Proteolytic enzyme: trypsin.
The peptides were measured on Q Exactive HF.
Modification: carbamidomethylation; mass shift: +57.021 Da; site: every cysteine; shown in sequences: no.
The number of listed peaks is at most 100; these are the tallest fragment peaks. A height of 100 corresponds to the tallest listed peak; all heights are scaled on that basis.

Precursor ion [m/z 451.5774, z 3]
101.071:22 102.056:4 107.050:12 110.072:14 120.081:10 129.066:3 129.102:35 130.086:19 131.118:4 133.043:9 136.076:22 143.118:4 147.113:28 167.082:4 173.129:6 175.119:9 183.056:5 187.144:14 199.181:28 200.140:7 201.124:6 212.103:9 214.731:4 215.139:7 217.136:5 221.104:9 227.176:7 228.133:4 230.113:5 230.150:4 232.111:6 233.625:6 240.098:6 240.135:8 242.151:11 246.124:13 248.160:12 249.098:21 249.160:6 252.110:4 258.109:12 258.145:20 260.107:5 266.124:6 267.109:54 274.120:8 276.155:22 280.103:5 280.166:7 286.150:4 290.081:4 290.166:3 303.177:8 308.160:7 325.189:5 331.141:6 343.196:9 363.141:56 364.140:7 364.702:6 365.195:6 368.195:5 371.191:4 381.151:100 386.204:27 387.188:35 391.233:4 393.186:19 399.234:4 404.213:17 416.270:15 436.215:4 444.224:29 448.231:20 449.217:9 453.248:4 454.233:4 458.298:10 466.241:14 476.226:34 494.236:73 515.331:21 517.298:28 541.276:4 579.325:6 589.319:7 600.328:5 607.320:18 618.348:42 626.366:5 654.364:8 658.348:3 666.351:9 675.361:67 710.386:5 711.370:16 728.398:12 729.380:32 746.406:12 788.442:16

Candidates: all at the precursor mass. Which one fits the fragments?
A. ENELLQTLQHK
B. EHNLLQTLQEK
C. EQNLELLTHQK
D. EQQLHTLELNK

B fits best. Matched b and y ions stand at 2 for A, 11 for B, 3 for C and 2 for D.

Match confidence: high
Peaks accounted for: y1+ = 147.113 | y2+ = 276.155 | y3+ = 404.213 | y4+ = 517.298 | y5+ = 618.348 | y6+ = 746.406 | b2+ = 267.109 | b3+ = 381.151 | b4+ = 494.236 | b5+ = 607.320 | b6++ = 368.195 | y1-H2O+ = 129.102 | y1-NH3+ = 130.086 | y2-H2O+ = 258.145 | y3-H2O+ = 386.204 | y3-NH3+ = 387.188 | y6-H2O+ = 728.398 | y6-NH3+ = 729.380 | y6-H2O++ = 364.702 | y6-NH3++ = 365.195 | b2-H2O+ = 249.098 | b3-H2O+ = 363.141 | b4-H2O+ = 476.226 | a1+ = 102.056 | a4+ = 466.241 | a5+ = 579.325 | internal-TL-CO = 187.144 | internal-LL-CO = 199.181 | internal-NL-CO = 200.140 | internal-QT-H2O = 212.103 | internal-TL = 215.139 | internal-LL = 227.176 | internal-NL = 228.133 | internal-QT = 230.113 | internal-QE-H2O = 240.098 | internal-LQ = 242.151 | internal-HN = 252.110 | internal-QE = 258.109 | internal-LQT-H2O = 325.189 | internal-LQT = 343.196 | internal-LQE = 371.191 | imm Q = 101.071 | imm H = 110.072